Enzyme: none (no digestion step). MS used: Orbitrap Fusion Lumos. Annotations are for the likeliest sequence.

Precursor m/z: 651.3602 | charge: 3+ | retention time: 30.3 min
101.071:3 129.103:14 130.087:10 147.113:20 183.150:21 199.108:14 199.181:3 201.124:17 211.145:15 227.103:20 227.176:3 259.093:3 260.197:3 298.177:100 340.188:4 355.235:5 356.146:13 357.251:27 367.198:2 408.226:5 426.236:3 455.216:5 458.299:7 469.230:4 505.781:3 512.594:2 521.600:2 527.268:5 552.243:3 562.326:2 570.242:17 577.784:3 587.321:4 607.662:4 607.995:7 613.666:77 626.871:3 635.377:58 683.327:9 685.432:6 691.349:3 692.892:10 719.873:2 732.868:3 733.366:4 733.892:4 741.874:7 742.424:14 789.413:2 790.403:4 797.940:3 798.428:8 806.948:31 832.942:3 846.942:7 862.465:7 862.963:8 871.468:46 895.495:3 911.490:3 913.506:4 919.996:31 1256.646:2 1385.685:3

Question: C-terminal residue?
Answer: K, that is, lysine.

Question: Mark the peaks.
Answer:
147.113	y1 +K
260.197	y2 +I
357.251	y3 +P
458.299	y4 +T
685.432	y7 +GAV
635.377	y11 2+
692.892	y12 2+ +D
742.424	y13 2+ +V
806.948	y14 2+ +E
871.468	y15 2+ +E
919.996	y16 2+ +P
613.666	y16 3+
211.145	b2 +LP
340.188	b3 +E
469.230	b4 +E
683.327	b6 +VD
846.942	b15 2+
129.103	y1-H2O
130.087	y1-NH3
797.940	y14-H2O 2+
862.465	y15-H2O 2+
862.963	y15-NH3 2+
911.490	y16-NH3 2+
789.413	b14-H2O 2+
183.150	a2
199.108	internal-TP
201.124	internal-VT
227.103	internal-PE
259.093	internal-EE
298.177	internal-VTP
356.146	internal-PEE
455.216	internal-PEEV
570.242	internal-PEEVD

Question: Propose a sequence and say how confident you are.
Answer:
* LPEEVDWRNKGAVTPIK 99%